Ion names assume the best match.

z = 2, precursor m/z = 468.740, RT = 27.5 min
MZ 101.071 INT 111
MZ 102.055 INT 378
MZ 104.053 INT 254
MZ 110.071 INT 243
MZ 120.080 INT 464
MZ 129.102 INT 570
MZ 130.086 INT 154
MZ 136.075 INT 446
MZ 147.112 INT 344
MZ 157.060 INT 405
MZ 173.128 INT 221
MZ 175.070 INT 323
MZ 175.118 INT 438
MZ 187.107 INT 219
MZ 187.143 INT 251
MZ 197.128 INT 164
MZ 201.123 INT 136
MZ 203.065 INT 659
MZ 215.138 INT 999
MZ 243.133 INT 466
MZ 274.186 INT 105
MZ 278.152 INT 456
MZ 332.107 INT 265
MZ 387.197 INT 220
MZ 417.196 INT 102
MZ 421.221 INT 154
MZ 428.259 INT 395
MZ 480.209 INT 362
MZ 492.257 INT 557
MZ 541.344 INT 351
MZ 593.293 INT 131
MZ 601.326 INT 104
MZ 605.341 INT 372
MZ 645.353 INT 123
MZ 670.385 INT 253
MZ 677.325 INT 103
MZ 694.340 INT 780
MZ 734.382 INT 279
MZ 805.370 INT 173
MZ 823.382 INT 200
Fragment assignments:
ion	m/z
y(1)	147.112
y(2)	278.152
y(4)	480.209
y(5)	593.293
y(6)	694.340
y(7)	823.382
b(2)	243.133
y(1)-H2O	129.102
y(1)-NH3	130.086
y(7)-H2O	805.370
a(2)	215.138
internal TLSD	417.196
immonium E	102.055
immonium M	104.053
Assignment: LETLSDMK, almost certain
PTMs: none | Formula: C39H69N9O15S | Matched intensity: 42% | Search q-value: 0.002 | Neutral mass: 935.465 Da | Order not fixed by the main ion series: S5-D6

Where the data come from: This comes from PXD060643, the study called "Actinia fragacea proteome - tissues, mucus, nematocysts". Sample organism: Actinia fragacea. Experimental condition: extract: SDT buffer protein extract, trypsin digest. Proteins were digested with trypsin. Acquired on Q Exactive HF.